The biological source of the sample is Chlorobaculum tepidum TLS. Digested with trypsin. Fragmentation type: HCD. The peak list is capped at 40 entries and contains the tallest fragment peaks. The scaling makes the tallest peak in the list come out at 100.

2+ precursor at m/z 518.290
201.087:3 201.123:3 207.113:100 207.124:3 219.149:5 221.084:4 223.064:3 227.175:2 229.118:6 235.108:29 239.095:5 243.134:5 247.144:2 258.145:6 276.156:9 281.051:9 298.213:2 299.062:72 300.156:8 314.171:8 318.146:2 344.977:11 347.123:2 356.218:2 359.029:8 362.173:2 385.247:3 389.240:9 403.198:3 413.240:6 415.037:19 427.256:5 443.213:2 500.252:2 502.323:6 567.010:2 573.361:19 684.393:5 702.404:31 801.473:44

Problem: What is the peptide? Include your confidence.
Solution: SFVEALLEK
Match probability: 0.99
Other possibilities: none

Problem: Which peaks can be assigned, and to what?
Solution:
* 201.087 = int(EA)
* 201.123 = int(VE-CO)
* 207.113 = a2
* 219.149 = int(FV-CO)
* 227.175 = int(LL)
* 229.118 = int(VE)
* 235.108 = b2
* 243.134 = int(LE)
* 247.144 = int(FV)
* 258.145 = y2-H2O
* 276.156 = y2
* 298.213 = int(ALL)
* 300.156 = int(VEA)
* 314.171 = int(EAL)
* 356.218 = int(LLE)
* 389.240 = y3
* 413.240 = int(VEAL)
* 427.256 = int(EALL)
* 502.323 = y4
* 573.361 = y5
* 684.393 = y6-H2O
* 702.404 = y6
* 801.473 = y7

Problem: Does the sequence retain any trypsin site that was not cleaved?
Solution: The peptide contains none.

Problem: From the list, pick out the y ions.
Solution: y2, y3, y4, y5, y6 and y7.